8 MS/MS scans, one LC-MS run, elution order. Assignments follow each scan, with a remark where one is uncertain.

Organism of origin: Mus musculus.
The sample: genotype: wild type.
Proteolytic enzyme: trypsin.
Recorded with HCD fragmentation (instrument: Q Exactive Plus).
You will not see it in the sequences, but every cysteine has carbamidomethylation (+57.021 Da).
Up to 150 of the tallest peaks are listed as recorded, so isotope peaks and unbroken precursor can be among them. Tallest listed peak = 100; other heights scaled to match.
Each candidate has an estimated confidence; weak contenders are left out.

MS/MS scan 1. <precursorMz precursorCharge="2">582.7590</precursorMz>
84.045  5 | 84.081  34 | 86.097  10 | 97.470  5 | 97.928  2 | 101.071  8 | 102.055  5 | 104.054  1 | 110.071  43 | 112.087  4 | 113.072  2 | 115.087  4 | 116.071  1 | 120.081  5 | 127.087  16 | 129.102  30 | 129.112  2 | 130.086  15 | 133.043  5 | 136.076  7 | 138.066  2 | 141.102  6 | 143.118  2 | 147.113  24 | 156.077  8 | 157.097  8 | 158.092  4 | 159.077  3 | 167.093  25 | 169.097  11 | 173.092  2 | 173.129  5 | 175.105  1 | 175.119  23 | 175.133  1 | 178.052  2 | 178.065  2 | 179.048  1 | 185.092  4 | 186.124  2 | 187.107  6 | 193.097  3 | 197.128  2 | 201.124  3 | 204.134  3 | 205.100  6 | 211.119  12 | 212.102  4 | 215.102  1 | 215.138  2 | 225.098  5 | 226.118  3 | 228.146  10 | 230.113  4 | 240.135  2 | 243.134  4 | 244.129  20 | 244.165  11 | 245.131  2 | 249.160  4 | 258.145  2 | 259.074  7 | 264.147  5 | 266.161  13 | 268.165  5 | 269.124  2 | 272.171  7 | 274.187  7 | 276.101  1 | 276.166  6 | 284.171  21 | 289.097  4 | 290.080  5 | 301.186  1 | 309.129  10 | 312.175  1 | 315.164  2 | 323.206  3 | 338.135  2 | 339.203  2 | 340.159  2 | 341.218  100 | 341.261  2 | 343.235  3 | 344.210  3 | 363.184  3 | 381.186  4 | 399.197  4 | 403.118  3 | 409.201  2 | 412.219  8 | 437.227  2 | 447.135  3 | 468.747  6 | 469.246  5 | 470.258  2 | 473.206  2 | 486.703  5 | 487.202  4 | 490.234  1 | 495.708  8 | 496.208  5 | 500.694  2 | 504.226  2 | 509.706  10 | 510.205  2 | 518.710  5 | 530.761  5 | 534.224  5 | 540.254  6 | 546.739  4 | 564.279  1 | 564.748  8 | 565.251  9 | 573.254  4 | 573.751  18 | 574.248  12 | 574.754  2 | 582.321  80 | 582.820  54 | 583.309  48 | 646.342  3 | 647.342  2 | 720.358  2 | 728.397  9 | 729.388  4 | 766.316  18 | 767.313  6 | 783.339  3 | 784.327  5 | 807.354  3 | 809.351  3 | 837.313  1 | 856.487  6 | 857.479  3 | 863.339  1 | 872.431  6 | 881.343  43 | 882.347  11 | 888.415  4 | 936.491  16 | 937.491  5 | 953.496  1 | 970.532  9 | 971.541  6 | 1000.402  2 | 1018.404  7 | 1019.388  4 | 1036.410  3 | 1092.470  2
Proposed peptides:
1. TMDRFDDHK: highly likely
Modified residues: none
Theoretical neutral mass: 1163.5030 Da
Backbone bonds with an ion: 5 of 8
Order not shown by the fragments: T1-D3, F5-D6
Labelled peaks:
K-NH3 immonium: 84.081
M immonium: 104.054
H immonium: 110.071
R-NH3 immonium: 112.087
F immonium: 120.081
y1-H2O: 129.102
R immonium: 129.112
y1-NH3: 130.086
y1: 147.113
a2: 205.100
y2-H2O: 266.161
y2: 284.171
y3-H2O: 381.186
y3: 399.197
y6^2: 409.201
b4: 504.226
b8^2: 509.706
b8^2 13C: 510.205
precursor-H2O^2: 573.751
precursor-H2O^2 13C: 574.248
precursor-H2O^2 13C2: 574.754
b6: 766.316
b6 13C: 767.313
b7-H2O: 863.339
b7: 881.343
b7 13C: 882.347
b8-H2O: 1000.402
b8: 1018.404

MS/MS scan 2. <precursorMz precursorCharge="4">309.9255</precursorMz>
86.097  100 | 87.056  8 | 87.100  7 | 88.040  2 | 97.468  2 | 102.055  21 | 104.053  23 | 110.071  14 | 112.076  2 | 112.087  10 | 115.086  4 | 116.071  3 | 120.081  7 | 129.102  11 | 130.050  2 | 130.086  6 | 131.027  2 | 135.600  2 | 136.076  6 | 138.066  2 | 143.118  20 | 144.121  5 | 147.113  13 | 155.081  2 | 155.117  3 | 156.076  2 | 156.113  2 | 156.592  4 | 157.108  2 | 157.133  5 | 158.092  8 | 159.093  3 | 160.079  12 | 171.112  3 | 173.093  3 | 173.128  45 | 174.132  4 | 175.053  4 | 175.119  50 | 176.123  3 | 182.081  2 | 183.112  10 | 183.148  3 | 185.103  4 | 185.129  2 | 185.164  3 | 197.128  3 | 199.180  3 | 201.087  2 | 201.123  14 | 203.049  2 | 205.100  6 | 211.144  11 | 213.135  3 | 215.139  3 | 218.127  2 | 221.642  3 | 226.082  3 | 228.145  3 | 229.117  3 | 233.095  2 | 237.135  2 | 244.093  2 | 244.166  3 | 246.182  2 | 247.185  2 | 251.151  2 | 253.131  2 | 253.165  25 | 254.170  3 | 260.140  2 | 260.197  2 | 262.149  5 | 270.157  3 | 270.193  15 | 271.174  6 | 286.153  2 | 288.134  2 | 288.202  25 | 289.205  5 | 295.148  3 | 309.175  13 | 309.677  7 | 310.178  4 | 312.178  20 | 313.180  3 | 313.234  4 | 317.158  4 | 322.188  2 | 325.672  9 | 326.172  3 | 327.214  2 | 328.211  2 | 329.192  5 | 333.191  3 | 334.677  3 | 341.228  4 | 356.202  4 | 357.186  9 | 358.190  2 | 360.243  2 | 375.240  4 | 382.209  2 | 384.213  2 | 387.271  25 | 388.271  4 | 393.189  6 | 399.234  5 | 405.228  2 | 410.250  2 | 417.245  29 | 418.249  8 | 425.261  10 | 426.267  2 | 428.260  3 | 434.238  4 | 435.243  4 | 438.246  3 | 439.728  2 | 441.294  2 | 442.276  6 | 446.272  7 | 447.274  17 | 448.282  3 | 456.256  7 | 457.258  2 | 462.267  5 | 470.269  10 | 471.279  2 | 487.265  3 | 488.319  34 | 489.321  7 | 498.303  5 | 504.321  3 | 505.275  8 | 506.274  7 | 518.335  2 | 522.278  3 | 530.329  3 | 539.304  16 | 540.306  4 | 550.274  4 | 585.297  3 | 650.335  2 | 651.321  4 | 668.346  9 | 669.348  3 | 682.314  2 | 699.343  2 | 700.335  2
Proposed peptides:
1. LRAEVENLHR: almost certain
Modified residues: none
Theoretical neutral mass: 1235.6735 Da
Backbone bonds with an ion: 8 of 9
Order not shown by the fragments: L1-R2
Labelled peaks:
L/I immonium: 86.097
N immonium: 87.056
L/I immonium 13C: 87.100
E immonium: 102.055
H immonium: 110.071
R-NH3 immonium: 112.087
b2^2: 135.600
y2^2: 156.592
y1-H2O: 157.108
y1-NH3: 158.092
y1: 175.119
y1 13C: 176.123
y3^2: 213.135
b2-NH3: 253.165
b2-NH3 13C: 254.170
y4^2: 270.157
b2: 270.193
y2-NH3: 295.148
y2: 312.178
y2 13C: 313.180
a3: 313.234
y5-H2O^2: 325.672
y5-H2O^2 13C: 326.172
y5^2: 334.677
b3: 341.228
int. RAE: 357.186
int. RAE 13C: 358.190
y6^2: 384.213
y3: 425.261
y3 13C: 426.267
y7-H2O^2: 439.728
a4: 442.276
int. RAEV: 456.256
int. RAEV 13C: 457.258
b4: 470.269
y4-NH3: 522.278
y4: 539.304
y4 13C: 540.306
y5-H2O: 650.335
y5-NH3: 651.321
y5: 668.346
y5 13C: 669.348

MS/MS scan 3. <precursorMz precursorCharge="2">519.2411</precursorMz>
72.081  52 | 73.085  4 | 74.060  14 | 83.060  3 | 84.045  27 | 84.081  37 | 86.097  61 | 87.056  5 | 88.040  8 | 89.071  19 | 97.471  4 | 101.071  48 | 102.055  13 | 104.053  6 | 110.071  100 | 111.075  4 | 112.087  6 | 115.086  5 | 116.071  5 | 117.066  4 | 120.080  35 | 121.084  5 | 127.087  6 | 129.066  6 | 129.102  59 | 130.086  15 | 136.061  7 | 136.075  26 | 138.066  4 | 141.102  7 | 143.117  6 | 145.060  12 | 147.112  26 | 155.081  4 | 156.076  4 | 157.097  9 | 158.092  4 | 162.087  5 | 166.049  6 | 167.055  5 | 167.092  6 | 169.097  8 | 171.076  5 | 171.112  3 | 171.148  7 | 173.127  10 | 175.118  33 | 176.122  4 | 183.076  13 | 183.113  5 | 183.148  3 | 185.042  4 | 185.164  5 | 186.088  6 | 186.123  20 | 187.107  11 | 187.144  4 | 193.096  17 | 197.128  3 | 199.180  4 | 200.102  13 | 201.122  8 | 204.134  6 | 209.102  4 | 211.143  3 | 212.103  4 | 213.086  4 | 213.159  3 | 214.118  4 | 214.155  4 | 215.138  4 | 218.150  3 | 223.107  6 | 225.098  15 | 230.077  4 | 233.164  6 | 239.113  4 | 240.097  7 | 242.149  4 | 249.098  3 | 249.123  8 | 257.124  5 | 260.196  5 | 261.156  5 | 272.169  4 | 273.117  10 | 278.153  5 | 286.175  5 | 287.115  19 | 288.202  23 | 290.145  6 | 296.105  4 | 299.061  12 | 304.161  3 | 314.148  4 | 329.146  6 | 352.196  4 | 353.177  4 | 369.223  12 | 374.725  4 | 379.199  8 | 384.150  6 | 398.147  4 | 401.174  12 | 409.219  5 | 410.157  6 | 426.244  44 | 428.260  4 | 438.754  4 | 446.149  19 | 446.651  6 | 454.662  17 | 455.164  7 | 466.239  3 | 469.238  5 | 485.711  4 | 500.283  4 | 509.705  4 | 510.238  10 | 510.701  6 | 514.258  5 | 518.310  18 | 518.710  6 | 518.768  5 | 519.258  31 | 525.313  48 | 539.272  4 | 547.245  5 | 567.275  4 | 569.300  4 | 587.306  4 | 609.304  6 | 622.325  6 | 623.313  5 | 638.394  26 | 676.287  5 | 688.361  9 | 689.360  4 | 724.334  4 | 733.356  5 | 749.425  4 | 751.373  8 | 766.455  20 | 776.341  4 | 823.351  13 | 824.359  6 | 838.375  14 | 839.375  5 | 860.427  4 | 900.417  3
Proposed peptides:
1. AQNDVMTMK: highly likely
Modified residues: none
Theoretical neutral mass: 1036.4682 Da
Backbone bonds with an ion: 7 of 8
Order not shown by the fragments: A1-Q2
Labelled peaks:
V immonium: 72.081
V immonium 13C: 73.085
T immonium: 74.060
Q-NH3 immonium: 84.045
K-NH3 immonium: 84.081
N immonium: 87.056
D immonium: 88.040
Q immonium: 101.071
M immonium: 104.053
y1-H2O: 129.102
y1-NH3: 130.086
y1: 147.112
b2-NH3: 183.076
b2: 200.102
y2: 278.153
b3: 314.148
y3: 379.199
y4: 510.238
y5: 609.304
y6: 724.334
y7: 838.375
y7 13C: 839.375

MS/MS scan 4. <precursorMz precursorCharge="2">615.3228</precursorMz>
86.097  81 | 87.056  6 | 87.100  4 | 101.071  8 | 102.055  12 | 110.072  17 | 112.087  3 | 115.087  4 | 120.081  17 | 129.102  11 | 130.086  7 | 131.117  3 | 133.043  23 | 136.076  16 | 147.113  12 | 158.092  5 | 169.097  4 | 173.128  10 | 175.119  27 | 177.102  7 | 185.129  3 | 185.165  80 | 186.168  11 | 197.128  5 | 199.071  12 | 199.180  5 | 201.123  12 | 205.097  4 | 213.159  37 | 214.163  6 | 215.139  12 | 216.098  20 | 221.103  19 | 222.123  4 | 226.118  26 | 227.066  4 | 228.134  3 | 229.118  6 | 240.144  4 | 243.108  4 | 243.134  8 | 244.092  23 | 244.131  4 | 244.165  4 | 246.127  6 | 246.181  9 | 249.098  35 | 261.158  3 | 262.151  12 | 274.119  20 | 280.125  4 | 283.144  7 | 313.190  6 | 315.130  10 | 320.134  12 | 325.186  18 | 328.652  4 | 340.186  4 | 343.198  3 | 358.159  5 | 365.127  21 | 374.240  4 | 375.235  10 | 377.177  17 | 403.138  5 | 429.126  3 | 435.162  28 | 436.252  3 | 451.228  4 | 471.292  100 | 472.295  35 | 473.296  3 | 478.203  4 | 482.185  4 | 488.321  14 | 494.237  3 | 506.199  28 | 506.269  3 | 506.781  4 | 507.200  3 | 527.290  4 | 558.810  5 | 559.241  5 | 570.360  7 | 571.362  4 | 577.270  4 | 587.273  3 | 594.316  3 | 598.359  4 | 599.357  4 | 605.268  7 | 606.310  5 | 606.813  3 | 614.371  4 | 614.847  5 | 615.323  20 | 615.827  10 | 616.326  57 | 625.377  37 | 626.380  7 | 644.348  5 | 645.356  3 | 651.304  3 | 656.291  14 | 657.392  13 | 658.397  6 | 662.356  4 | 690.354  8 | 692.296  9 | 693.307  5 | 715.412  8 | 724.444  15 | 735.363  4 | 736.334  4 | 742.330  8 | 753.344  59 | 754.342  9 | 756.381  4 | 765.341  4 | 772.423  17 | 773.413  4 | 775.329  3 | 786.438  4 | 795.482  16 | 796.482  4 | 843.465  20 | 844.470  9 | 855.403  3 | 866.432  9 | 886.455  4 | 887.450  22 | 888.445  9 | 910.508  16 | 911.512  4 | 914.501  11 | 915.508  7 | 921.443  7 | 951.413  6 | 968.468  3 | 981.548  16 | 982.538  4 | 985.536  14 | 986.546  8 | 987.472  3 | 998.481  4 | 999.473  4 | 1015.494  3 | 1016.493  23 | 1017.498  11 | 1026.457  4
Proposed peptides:
1. (-17.03)-QHADAVHLISR: almost certain
Modified residues: cyclisation to pyroglutamate on the N-terminus
Theoretical neutral mass: 1228.6313 Da
Backbone bonds with an ion: 9 of 10
Order not shown by the fragments: Q1-H2
Labelled peaks:
L/I immonium: 86.097
L/I immonium 13C: 87.100
Q immonium: 101.071
H immonium: 110.072
R-NH3 immonium: 112.087
y1-NH3: 158.092
y1: 175.119
a2: 221.103
b2: 249.098
y2: 262.151
y5^2: 313.190
b3: 320.134
y3: 375.235
b4: 435.162
y4-NH3: 471.292
y4-NH3 13C: 472.295
y4-NH3 13C2: 473.296
a5: 478.203
y4: 488.321
b5: 506.199
b5 13C: 507.200
a6: 577.270
b6: 605.268
precursor^2: 615.323
precursor^2 13C: 615.827
y5: 625.377
y5 13C: 626.380
y6: 724.444
b7: 742.330
y7: 795.482
y7 13C: 796.482
b8: 855.403
y8: 910.508
y8 13C: 911.512
y9: 981.548

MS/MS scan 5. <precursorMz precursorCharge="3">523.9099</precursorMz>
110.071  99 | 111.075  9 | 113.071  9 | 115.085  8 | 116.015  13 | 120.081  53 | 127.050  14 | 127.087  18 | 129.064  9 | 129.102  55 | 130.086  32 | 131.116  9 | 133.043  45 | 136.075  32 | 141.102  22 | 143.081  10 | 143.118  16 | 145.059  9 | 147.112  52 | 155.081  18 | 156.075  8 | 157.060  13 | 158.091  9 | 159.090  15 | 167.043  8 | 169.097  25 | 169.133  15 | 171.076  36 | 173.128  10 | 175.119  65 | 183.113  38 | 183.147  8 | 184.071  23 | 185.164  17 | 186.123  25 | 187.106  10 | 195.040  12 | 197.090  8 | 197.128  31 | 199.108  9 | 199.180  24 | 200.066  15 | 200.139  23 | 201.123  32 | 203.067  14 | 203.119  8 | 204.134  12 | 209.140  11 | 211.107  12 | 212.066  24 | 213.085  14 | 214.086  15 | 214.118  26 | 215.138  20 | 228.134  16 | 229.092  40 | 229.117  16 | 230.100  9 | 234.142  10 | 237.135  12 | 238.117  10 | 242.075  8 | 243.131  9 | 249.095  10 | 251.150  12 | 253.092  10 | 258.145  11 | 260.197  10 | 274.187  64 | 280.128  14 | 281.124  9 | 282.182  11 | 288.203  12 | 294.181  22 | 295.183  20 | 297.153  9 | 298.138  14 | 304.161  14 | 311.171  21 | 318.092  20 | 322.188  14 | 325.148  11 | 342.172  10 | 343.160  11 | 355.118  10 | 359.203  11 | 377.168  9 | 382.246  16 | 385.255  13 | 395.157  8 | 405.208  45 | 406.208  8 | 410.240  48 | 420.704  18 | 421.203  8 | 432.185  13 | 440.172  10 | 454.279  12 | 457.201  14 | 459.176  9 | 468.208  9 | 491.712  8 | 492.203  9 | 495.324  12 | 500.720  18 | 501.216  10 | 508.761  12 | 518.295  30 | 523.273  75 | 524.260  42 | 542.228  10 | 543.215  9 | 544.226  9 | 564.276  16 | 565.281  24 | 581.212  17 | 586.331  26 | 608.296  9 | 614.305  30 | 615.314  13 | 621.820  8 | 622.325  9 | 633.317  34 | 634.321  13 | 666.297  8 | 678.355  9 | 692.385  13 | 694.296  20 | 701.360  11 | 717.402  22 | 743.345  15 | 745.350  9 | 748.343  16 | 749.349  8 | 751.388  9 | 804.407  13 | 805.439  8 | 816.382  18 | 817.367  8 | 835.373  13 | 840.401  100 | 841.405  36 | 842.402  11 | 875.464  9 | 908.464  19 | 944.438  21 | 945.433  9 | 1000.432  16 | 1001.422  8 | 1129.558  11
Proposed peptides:
1. NNIDICPECGHLK: almost certain
Modified residues: only the fixed ones
Theoretical neutral mass: 1568.7075 Da
Backbone bonds with an ion: 10 of 12
Order not shown by the fragments: G10-H11
Labelled peaks:
H immonium: 110.071
H immonium 13C: 111.075
y1-H2O: 129.102
y1-NH3: 130.086
C(cam) immonium: 133.043
y1: 147.112
b2-NH3: 212.066
b2: 229.092
y2: 260.197
b3-NH3: 325.148
b3: 342.172
int. NID: 343.160
int. CGH: 355.118
y7^2: 420.704
y7^2 13C: 421.203
b4-NH3: 440.172
y4: 454.279
b4: 457.201
y8-H2O^2: 491.712
y8-NH3^2: 492.203
y8^2: 500.720
int. PECGH: 581.212
y5: 614.305
y5 13C: 615.314
int. PECGHL: 694.296
y6: 743.345
y7: 840.401
y7 13C: 841.405
y7 13C2: 842.402
y8: 1000.432

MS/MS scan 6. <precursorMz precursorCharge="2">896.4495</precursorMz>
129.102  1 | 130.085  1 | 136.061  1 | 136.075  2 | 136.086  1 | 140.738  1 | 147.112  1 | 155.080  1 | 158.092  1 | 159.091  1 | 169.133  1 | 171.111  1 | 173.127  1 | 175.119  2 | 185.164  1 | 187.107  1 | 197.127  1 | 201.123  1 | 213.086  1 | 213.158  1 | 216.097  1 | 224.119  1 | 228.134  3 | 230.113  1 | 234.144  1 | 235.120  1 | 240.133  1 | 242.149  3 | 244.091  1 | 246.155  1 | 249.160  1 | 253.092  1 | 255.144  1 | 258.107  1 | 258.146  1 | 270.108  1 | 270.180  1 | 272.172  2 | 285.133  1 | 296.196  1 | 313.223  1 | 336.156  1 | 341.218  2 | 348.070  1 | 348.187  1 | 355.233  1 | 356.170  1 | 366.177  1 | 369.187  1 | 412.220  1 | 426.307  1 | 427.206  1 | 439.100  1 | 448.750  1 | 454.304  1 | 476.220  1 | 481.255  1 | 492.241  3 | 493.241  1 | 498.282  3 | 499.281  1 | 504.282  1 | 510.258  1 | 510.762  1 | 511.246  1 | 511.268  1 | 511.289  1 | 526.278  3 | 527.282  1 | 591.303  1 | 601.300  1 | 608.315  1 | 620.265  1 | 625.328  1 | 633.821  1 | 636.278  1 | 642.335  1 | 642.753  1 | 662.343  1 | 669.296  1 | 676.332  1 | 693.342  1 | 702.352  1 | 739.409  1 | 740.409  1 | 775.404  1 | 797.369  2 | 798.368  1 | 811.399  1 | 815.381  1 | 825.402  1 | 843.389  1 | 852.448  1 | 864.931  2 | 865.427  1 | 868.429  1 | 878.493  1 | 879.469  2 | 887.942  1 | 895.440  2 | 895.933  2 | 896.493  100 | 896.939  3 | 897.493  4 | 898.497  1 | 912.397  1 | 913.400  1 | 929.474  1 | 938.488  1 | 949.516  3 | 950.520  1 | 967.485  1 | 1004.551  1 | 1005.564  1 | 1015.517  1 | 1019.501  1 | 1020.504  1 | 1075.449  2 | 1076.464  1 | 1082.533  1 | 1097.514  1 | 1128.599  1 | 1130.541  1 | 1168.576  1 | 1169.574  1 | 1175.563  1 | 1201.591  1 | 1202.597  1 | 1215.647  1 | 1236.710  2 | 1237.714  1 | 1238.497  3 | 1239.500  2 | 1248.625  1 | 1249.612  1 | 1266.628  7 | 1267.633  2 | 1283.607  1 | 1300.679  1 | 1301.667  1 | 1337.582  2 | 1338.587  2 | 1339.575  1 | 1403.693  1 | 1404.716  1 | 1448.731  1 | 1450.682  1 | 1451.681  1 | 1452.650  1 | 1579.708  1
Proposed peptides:
1. AVAFHPSGSLYAVGSNSK: highly likely
Modified residues: none
Theoretical neutral mass: 1790.8951 Da
Backbone bonds with an ion: 14 of 17
Order not shown by the fragments: A1-V2, G8-S9, G14-S15
Labelled peaks:
y1-H2O: 129.102
y1-NH3: 130.085
Y immonium: 136.075
y1: 147.112
b2: 171.111
int. AVG: 228.134
y2: 234.144
int. GSL-H2O: 240.133
b3: 242.149
int. GSL: 258.146
y3: 348.187
int. AFH: 356.170
y5: 492.241
y5 13C: 493.241
a5: 498.282
a5 13C: 499.281
b5: 526.278
b5 13C: 527.282
y6: 591.303
b12^2: 601.300
y13^2: 633.821
y7: 662.343
y14-H2O^2: 693.342
y14^2: 702.352
y16^2: 811.399
y8: 825.402
precursor-NH3^2: 887.942
y9: 938.488
b10: 967.485
y11: 1082.533
b11: 1130.541
y12: 1169.574
b12: 1201.591
b12 13C: 1202.597
y13-H2O: 1248.625
y13-NH3: 1249.612
y13: 1266.628
y13 13C: 1267.633
b13: 1300.679
y14: 1403.693

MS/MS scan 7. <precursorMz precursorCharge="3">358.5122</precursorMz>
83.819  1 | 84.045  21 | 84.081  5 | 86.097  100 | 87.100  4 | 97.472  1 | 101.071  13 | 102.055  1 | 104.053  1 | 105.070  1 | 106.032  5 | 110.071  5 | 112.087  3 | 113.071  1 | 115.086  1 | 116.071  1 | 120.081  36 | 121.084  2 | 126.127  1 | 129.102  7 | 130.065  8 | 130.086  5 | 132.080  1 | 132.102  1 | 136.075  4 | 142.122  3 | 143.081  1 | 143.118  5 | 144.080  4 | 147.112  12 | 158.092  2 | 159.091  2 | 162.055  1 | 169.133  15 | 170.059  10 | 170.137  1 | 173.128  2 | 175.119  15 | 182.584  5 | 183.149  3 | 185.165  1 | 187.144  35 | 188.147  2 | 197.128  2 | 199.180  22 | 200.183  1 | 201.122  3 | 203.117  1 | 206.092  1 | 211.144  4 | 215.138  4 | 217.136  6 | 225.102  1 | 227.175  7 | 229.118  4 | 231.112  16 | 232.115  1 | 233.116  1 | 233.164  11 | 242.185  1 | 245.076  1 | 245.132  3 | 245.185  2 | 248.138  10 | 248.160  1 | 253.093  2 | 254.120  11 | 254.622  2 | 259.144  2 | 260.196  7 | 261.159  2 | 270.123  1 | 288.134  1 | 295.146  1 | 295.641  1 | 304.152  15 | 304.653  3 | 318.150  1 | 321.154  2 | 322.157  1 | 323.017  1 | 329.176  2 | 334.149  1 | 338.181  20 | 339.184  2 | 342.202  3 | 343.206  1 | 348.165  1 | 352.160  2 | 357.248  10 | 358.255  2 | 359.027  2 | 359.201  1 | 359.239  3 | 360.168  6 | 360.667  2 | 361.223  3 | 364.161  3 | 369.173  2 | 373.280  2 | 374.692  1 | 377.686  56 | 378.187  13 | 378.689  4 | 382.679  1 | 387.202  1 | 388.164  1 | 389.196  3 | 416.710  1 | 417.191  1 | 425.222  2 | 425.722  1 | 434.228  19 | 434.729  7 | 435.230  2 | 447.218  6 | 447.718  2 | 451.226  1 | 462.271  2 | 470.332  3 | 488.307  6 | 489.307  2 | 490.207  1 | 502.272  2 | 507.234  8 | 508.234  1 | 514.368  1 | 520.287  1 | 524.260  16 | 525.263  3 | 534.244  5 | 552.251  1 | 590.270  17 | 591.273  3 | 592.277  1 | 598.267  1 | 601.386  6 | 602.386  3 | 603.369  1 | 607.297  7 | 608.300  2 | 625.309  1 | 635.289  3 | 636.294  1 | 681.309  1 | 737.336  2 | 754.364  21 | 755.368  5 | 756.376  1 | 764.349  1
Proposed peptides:
1. HSISM(+15.99)PVMR: less likely
2. HSISMPVM(+15.99)R: less likely
Labelled peaks (first sequence):
L/I immonium: 86.097
L/I immonium 13C: 87.100
M immonium: 104.053
H immonium: 110.071
R-NH3 immonium: 112.087
y1-NH3: 158.092
y1: 175.119
y3^2: 203.117
b2: 225.102
b3: 338.181
b3 13C: 339.184
y6-NH3^2: 360.168
y6-NH3^2 13C: 360.667
y7-NH3^2: 416.710
b4: 425.222
y4: 502.272

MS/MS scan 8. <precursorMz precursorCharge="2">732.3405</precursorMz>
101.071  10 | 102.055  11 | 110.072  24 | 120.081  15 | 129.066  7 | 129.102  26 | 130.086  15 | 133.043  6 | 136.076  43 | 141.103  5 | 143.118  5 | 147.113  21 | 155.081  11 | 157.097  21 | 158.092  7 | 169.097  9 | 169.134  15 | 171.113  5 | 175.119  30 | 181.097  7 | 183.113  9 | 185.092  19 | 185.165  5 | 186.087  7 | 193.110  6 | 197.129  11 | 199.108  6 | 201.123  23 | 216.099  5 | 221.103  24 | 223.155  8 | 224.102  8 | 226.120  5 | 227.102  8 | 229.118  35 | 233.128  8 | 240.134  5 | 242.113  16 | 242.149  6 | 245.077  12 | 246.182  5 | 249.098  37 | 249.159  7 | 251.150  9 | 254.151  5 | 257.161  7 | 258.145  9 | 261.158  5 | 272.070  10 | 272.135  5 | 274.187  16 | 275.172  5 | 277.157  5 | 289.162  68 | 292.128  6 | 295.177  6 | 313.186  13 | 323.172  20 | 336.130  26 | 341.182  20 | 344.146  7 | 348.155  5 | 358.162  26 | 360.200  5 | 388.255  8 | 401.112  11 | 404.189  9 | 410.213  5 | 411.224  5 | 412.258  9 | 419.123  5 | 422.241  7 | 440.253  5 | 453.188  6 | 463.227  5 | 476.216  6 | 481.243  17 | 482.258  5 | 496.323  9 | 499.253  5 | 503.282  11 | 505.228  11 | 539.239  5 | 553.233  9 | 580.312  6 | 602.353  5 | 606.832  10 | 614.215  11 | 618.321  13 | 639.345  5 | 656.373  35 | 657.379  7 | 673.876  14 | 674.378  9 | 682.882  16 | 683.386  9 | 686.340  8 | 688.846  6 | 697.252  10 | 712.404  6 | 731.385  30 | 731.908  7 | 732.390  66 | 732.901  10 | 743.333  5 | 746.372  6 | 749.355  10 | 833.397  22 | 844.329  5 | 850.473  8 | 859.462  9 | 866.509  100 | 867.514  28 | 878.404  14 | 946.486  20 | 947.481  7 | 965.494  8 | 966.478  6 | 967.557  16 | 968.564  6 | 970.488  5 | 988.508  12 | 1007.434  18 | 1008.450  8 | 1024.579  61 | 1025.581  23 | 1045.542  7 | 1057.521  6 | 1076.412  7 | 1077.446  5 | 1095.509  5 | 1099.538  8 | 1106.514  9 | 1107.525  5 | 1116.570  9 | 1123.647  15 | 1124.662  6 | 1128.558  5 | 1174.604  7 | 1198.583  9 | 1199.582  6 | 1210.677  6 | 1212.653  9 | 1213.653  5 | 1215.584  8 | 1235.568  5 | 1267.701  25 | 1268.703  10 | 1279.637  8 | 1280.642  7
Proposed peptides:
1. (-17.03)-QHSYDTFVDLQK: almost certain
Modified residues: cyclisation to pyroglutamate on the N-terminus
Theoretical neutral mass: 1462.6729 Da
Backbone bonds with an ion: 9 of 11
Order not shown by the fragments: Q1-H2, T6-F7
Labelled peaks:
Q immonium: 101.071
H immonium: 110.072
F immonium: 120.081
y1-H2O: 129.102
y1-NH3: 130.086
Y immonium: 136.076
y1: 147.113
a2: 221.103
b2: 249.098
y2-H2O: 257.161
y2-NH3: 258.145
y2: 275.172
b3: 336.130
y3: 388.255
y4: 503.282
y5: 602.353
b5: 614.215
b6-H2O: 697.252
b7-H2O: 844.329
y7: 850.473
y8: 965.494
y9: 1128.558
y10: 1215.584
Likely also present: VPGSVGTPLPGVEVR (2+), giving y1 175.119, b2 197.129, b3 254.151, y2 274.187, b4 341.182, b5 440.253, y6 656.373, y8 866.509, y9 967.557, y10 1024.579, y11 1123.647, y12 1210.677, y13 1267.701